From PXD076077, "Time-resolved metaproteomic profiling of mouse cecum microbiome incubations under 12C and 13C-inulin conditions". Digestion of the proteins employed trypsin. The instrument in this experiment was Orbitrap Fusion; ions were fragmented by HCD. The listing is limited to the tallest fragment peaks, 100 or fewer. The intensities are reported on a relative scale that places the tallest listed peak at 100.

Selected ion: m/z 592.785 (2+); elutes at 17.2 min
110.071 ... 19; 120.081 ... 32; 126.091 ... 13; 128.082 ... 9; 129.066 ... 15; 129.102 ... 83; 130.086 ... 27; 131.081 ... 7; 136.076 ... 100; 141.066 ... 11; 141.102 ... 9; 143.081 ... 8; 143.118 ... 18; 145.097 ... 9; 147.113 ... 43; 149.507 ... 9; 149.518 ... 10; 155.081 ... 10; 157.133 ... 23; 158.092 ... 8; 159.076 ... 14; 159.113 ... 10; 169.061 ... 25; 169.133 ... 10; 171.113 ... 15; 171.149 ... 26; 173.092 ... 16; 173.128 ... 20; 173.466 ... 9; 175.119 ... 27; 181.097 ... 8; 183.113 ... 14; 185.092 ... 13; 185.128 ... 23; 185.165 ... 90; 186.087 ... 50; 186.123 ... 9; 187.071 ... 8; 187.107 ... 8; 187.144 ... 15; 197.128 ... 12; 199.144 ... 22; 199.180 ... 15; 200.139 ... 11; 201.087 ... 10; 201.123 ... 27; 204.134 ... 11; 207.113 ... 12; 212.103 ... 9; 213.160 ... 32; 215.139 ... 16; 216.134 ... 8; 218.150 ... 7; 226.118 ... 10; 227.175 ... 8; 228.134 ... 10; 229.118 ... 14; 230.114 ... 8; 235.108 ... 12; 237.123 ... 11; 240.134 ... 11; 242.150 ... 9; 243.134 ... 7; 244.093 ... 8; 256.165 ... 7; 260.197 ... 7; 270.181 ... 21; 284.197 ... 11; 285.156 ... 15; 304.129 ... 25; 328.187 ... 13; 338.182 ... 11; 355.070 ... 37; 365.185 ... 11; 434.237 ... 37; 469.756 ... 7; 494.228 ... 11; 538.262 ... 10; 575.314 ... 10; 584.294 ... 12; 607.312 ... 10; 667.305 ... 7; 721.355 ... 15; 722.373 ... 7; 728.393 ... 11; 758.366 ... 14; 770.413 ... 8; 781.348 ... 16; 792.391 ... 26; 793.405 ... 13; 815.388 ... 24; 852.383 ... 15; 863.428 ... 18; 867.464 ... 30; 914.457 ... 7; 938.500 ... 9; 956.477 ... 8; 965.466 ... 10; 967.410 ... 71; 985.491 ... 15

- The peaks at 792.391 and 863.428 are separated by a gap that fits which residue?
  The step is 71.037; alanine (A) has residue mass 71.037 and matches it.

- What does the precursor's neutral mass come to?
  Neutral mass: 1183.555 Da; formula: (m/z − 1.00728) × 2.

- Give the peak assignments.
  147.113 [y1], 218.150 [y2], 365.185 [y3], 494.228 [y4], 607.312 [y5], 721.355 [y6], 792.391 [y7], 863.428 [y8], 159.076 [b2], 967.410 [b9], 129.102 [y1-H2O], 130.086 [y1-NH3], 200.139 [y2-H2O], 201.123 [y2-NH3], 728.393 [y7-CH4SO], 141.066 [b2-H2O], 304.129 [b3-H2O], 131.081 [a2], 136.076 [immonium Y]

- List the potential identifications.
  GTYAANLEM(ox)AK
Posterior probability: 99%
Alternative assignments: -

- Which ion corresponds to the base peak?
  m/z 136.076 is due to immonium Y, that is, the immonium ion of tyrosine.

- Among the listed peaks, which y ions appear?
  y1, y2, y3, y4, y5, y6, y7 and y8.

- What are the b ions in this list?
  b2 and b9.